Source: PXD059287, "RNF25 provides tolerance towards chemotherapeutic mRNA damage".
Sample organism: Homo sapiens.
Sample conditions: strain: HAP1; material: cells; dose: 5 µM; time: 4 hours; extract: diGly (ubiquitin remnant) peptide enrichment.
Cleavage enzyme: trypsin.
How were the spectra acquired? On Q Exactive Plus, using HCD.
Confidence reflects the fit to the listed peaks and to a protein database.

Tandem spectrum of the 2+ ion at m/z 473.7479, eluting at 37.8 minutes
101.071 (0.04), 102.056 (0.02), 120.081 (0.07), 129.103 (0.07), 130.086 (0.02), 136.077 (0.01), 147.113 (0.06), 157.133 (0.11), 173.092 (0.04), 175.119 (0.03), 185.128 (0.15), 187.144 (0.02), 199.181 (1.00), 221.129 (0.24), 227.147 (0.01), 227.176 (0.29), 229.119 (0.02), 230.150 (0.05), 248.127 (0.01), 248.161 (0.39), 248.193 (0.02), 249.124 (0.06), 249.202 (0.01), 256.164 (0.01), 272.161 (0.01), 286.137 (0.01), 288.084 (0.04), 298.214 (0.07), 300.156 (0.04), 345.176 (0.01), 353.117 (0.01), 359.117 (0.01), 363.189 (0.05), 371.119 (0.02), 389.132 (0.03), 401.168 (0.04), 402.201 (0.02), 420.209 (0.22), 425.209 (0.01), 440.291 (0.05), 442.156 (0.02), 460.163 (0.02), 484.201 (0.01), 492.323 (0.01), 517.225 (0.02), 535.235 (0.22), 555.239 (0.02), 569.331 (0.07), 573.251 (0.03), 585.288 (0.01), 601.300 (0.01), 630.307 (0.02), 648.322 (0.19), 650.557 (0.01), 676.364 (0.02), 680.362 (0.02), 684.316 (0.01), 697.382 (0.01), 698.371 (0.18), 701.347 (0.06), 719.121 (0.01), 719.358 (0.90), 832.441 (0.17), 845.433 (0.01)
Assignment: TFEEALAR[Label:13C(6)15N(4)]
Match confidence: 90%
Matched intensity: 16% | Organism: Homo sapiens | Order not shown by the fragments: A5-L6
What each peak is: y_1 (185.128), y_2 (256.164), y_4 (440.291), y_5 (569.331), y_6 (698.371), y_7 (845.433), b_2 (249.124), y_6-H2O (680.362), a_2 (221.129), immonium E (102.056), immonium F (120.081)